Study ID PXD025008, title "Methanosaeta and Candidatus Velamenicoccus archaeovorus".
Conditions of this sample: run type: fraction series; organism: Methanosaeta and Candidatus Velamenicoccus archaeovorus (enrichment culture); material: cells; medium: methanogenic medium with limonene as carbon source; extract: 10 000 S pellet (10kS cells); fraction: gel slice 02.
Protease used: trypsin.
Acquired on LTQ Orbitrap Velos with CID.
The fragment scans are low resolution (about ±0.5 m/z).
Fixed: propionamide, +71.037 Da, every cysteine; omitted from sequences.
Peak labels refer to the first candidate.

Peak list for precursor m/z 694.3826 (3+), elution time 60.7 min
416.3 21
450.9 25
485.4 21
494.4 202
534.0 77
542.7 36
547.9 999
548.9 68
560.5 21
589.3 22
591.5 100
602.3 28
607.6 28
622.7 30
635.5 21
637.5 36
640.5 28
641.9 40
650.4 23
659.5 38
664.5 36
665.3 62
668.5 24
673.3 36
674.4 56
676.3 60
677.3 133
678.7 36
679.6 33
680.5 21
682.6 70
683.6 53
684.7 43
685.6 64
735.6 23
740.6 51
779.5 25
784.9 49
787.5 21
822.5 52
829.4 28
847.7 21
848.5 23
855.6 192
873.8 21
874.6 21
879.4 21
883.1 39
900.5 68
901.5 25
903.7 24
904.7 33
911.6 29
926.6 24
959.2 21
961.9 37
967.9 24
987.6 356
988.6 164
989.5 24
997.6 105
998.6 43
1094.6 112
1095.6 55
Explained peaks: 547.9 y_11(2+), 987.6 b_9, 494.4 b_9(2+), 988.6 b_9 13C, 1094.6 y_11, 997.6 y_10, 591.5 y_12(2+) or b_11(2+), 1095.6 y_11 13C, 998.6 y_10 13C, 602.3 y_6, 829.4 y_8, 787.5 b_7, 416.3 y_4
Assignment: GFRPSLELSPPANLADVGIK (0.99)
Cleavages seen: 6 of 19
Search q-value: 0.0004
Measured neutral mass: 2080.126 Da
Residues whose order the peaks leave open: G1-E7, L8-S9, P11-A12, N13-L14, A15-D16, V17-K20